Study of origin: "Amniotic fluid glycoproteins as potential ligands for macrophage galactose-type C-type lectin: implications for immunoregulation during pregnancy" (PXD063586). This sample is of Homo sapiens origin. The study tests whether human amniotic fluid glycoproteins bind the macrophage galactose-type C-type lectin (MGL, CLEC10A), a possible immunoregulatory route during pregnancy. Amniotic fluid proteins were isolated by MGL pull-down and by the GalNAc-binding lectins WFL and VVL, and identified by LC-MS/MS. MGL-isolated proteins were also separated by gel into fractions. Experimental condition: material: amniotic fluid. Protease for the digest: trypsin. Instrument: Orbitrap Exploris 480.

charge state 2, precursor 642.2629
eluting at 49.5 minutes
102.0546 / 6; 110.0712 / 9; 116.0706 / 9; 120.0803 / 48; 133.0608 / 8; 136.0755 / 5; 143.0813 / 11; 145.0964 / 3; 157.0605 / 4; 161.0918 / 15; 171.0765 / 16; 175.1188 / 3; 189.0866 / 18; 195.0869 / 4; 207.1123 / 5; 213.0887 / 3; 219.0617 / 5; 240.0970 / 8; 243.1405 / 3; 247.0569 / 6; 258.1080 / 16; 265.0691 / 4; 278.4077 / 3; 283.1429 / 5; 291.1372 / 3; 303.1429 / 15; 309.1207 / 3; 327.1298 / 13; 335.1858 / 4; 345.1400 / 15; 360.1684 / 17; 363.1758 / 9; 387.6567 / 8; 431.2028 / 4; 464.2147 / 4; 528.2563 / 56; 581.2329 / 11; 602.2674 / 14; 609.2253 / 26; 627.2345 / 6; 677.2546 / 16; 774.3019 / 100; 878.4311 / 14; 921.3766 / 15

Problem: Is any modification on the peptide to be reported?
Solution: Yes: methylthio (MMTS) blocking on C7.

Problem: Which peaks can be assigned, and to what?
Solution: y2 +HF = 303.1429, y3 +G = 360.1684, y4 +A = 431.2028, y5 +P = 528.2563, y6 +C[Methylthio] = 677.2546, y7 +P = 774.3019, y7++ = 387.6567, y8 +F = 921.3766, b2 +ST = 189.0866, b2-H2O = 171.0765, b3-H2O = 258.1080, b4-H2O = 345.1400, a2 = 161.0918, GH internal = 195.0869, PC[Methylthio]-CO internal = 219.0617, PC[Methylthio] internal = 247.0569, PAGH internal = 363.1758, PC[Methylthio]PAGH internal = 609.2253, immonium H = 110.0712, immonium F = 120.0803

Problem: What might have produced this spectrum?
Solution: STSSFPC[Methylthio]PAGHF
Reliability: 0.99

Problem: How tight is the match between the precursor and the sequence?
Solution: The calculated m/z is 642.2628, so the error is +0.1 ppm.

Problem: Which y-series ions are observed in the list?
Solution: y2, y3, y4, y5, y6, y7 and y8.